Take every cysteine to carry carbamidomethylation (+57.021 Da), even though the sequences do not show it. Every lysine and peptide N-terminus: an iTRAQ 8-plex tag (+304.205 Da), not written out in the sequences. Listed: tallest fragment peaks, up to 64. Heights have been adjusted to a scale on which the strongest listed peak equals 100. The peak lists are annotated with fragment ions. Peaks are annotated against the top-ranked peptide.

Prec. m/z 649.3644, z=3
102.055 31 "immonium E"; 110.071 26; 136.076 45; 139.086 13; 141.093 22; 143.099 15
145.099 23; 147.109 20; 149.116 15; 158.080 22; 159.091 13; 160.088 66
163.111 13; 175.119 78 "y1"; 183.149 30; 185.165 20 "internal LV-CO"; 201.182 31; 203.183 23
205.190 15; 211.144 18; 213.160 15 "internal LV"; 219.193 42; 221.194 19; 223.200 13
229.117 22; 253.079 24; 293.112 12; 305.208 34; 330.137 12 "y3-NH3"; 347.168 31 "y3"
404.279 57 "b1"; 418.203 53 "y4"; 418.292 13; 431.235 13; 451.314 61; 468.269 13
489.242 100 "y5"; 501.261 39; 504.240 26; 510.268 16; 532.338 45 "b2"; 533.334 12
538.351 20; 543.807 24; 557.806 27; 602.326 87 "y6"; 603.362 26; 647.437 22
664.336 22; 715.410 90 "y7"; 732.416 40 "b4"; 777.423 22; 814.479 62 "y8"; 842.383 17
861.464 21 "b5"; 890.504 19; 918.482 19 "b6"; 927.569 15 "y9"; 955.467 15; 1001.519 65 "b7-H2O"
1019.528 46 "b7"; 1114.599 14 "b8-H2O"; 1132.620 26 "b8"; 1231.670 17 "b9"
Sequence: VQAEEGTLVILAAGDR [99%]
Chemical formula: C77[13C]7H144N23[15N]O28 | Calculated mass: 1945.0787 Da | Matched intensity: 49% | Backbone bonds with an ion: 13 of 15 | From protein: Putative oxidoreductase GLYR1-like protein (C7M84_019180, A0A423SFH2) | Protein positions: 334-349 | Protein's organism: Penaeus vannamei | Precursor neutral mass: 1945.071 Da | Stretches of unproven order: A3-E4, G14-D15

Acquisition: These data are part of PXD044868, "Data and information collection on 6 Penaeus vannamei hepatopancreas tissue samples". Sampled organism(s): Penaeus vannamei. Sample conditions: material: hepatopancreas; treatment: white spot syndrome virus infection; time: 12 h post infection. The peptides result from digestion with trypsin. The instrument used was Q Exactive HF.